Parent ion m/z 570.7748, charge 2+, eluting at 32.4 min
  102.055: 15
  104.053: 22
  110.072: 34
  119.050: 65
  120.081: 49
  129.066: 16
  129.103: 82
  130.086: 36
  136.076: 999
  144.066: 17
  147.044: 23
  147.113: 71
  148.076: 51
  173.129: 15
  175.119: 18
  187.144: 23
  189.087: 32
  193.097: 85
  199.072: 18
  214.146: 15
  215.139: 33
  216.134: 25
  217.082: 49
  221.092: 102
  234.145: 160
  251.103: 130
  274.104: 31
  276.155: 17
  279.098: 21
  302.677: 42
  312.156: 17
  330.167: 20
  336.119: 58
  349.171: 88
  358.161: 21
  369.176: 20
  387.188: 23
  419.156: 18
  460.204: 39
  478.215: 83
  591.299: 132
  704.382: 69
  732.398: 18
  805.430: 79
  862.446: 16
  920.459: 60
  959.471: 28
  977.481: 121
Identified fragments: y1 at 147.113 | y2 at 234.145 | y3 at 349.171 | y4 at 478.215 | y5 at 591.299 | y6 at 704.382 | y7 at 805.430 | y8 at 920.459 | y9 at 977.481 | b2 at 221.092 | b3 at 336.119 | y1-H2O at 129.103 | y1-NH3 at 130.086 | y2-H2O at 216.134 | y4-H2O at 460.204 | y9-H2O at 959.471 | b4-H2O at 419.156 | a2 at 193.097 | internal TL-CO at 187.144 | internal DT-CO at 189.087 | internal DT-H2O at 199.072 | internal TL at 215.139 | internal DT at 217.082 | internal GDT at 274.104 | internal DTL-H2O at 312.156 | internal DTL at 330.167 | internal LED at 358.161 | internal GDTL at 387.188 | immonium E at 102.055 | immonium Y at 136.076
Top candidate: YGDTLLEDSK
Estimated probability: 99%
Also possible: none close
Mods: none
Calculated monoisotopic mass: 1139.5346 Da
Explained intensity: 82%
Cleavages seen: 9 of 9
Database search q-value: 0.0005
Residues the ladder does not order: none

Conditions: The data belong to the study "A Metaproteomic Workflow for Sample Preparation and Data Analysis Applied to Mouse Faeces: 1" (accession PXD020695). Enzymatic digestion was performed using trypsin. Fragment spectra were generated by HCD and measured on Q Exactive HF.